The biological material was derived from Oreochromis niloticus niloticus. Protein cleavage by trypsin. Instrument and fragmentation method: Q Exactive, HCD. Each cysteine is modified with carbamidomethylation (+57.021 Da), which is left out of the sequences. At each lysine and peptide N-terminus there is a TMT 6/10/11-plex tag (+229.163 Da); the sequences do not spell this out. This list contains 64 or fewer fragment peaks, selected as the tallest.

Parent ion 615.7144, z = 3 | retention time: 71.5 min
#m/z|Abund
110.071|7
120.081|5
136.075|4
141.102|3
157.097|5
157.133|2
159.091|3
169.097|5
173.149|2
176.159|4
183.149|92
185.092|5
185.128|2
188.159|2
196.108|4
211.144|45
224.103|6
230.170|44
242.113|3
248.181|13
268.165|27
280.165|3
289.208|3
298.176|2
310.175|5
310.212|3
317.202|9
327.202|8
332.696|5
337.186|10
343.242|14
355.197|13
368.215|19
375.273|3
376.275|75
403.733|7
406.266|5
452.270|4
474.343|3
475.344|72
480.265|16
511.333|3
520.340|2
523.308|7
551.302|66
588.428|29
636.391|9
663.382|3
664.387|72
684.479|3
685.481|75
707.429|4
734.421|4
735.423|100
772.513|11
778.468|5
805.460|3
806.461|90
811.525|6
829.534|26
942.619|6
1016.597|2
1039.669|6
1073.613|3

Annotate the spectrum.
- immonium Y, 136.075
- internal AP-CO, 141.102
- internal SP-CO, 157.097
- internal AI-CO, 157.133
- internal AP, 169.097
- internal PL-CO, 183.149
- internal SP, 185.092
- internal AI, 185.128
- internal PL, 211.144
- internal GSP-H2O, 224.103
- cleaved tag, 230.170
- internal GSP, 242.113
- internal PLG, 268.165
- internal SPL-H2O, 280.165
- a1, 289.208
- internal SPL, 298.176
- internal PLV, 310.212
- b1, 317.202
- internal AIAA, 327.202
- y4++, 343.242
- internal PLGS, 355.197
- y1, 376.275
- y6-H2O++, 406.266
- a2, 452.270
- y2, 475.344
- b2, 480.265
- y8-H2O++, 511.333
- y8++, 520.340
- a3, 523.308
- b3, 551.302
- y3, 588.428
- a4, 636.391
- b4, 664.387
- y4, 685.481
- a5, 707.429
- b5, 735.423
- y5, 772.513
- a6, 778.468
- b6, 806.461
- y6-H2O, 811.525
- y6, 829.534
- y7, 942.619
- b8, 1016.597
- y8, 1039.669
- b9, 1073.613

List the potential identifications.
SYAIAAPLGSPLVK, probability 0.99

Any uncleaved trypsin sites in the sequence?
No missed sites.

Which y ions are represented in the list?
y1, y2, y3, y4, y5, y6, y7 and y8.

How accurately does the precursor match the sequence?
Taking 615.7132 as the calculated m/z, the error equals +2.0 ppm.